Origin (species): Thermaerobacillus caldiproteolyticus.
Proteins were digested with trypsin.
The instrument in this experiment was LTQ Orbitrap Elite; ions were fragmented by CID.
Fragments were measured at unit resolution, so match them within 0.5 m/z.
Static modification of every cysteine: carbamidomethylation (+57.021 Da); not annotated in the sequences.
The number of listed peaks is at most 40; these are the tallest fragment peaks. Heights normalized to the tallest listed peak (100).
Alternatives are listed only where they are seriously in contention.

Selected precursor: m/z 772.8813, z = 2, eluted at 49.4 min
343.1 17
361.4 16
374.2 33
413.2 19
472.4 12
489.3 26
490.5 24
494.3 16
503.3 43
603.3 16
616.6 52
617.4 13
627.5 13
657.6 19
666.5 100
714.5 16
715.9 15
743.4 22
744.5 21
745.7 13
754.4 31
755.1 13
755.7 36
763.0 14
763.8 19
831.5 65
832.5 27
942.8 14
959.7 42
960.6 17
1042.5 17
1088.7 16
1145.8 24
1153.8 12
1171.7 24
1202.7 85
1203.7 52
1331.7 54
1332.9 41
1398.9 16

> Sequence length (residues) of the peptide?
A total of 14 residues.

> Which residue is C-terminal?
Lysine, written K.

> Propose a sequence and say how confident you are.
NVEGGEQSQLENLK (0.99)

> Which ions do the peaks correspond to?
{"b3": 343.1, "y3": 374.2, "y4": 503.3, "y5": 616.6, "y5 isotope": 617.4, "y12-H2O 2+": 657.6, "y12 2+": 666.5, "b7": 714.5, "y13 2+": 715.9, "parent-H2O 2+": 763.8, "y7": 831.5, "y7 isotope": 832.5, "y8": 959.7, "y8 isotope": 960.6, "b10": 1042.5, "y9": 1088.7, "y10": 1145.8, "b11": 1171.7, "y11": 1202.7, "y11 isotope": 1203.7, "y12": 1331.7, "b13": 1398.9}

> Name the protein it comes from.
Glutamate--tRNA ligase (gltX, A0A7V9Z9Y7), residues 51 to 64.